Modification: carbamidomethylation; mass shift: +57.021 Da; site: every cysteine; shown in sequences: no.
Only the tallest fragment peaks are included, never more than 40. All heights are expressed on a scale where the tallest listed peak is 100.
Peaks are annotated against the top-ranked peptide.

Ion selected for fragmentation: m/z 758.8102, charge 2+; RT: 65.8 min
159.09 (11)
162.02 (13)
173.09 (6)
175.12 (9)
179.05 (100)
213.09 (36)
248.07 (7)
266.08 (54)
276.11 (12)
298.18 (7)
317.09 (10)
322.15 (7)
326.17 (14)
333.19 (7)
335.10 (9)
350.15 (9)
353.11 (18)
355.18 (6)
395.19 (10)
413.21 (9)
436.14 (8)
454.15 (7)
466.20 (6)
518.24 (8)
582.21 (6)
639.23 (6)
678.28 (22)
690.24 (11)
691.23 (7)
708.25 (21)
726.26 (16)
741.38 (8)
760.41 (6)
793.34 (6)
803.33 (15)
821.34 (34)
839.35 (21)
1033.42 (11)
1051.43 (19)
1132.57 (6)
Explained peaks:
y1 +C	179.05
y2 +S	266.08
y3 +S	353.11
y4 +I	466.20
y6 +PD	678.28
b3 +(ac)-NHC	454.15
b4 +Q	582.21
b5 +G	639.23
b6 +S	726.26
b7 +L	839.35
b9 +PD	1051.43
y2-H2O	248.07
y3-H2O	335.10
b2-H2O	276.11
b3-H2O	436.14
b6-H2O	708.25
b7-H2O	821.34
b9-H2O	1033.42
internal-PD	213.09
internal-SLP	298.18
internal-LPD	326.17
internal-SLPD	413.21
Rank 1: (ac)-NHCQGSLPDISSC, fairly high
PTMs: acetylation on the N-terminus; Molecular formula: C59H93N19O24S2; Calculated monoisotopic mass: 1515.6082 Da; Precursor error: -1.6 ppm; Bonds covered: 9 of 12; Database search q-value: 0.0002; From protein: Lysozyme (P48816); Species: Bombyx mori; Observed mass: 1515.606 Da; Stretches of unproven order: N1-C3, P8-D9

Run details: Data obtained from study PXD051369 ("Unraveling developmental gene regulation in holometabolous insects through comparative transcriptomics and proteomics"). Species sampled: Bombyx mori. Cleaved with trypsin. Instrument: Orbitrap Exploris 480, HCD.